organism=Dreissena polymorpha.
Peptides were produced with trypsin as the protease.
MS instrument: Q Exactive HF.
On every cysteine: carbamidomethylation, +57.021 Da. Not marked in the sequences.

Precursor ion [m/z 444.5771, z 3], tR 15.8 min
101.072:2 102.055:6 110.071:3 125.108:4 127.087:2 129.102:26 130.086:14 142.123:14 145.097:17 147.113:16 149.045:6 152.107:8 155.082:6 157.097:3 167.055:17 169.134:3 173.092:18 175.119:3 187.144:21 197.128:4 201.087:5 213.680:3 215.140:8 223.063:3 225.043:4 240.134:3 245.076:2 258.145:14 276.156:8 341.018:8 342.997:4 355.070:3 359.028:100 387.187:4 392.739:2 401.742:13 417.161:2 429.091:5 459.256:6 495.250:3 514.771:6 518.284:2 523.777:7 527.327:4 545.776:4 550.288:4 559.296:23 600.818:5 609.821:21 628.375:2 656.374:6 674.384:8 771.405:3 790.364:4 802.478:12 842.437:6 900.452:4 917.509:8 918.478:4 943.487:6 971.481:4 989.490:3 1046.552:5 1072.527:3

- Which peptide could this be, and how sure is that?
  LTAEDKRIEEK
Estimated confidence: 0.99
Lower-ranked matches: nothing close

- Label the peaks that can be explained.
  102.055 imm. E | 129.102 y1-H2O | 130.086 y1-NH3 | 147.113 y1 | 187.144 a2 | 197.128 b2-H2O | 215.140 b2 | 258.145 y2-H2O | 276.156 y2 | 387.187 y3-H2O | 392.739 y6-H2O^2 | 401.742 y6^2 | 417.161 internal TAED | 459.256 y7^2 | 514.771 y8-H2O^2 | 518.284 y4 | 523.777 y8^2 | 527.327 internal KRIE | 550.288 y9-H2O^2 | 559.296 y9^2 | 600.818 y10-H2O^2 | 609.821 y10^2 | 656.374 y5-H2O | 674.384 y5 | 802.478 y6 | 917.509 y7 | 1046.552 y8

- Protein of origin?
  C1q domain-containing protein (DPMN_099130, A0A9D4LEB7), residues 72 to 82 (not unique: other genes encoding it, 2).

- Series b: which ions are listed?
  b2.

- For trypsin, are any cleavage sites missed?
  After K6 and R7; 2 in total.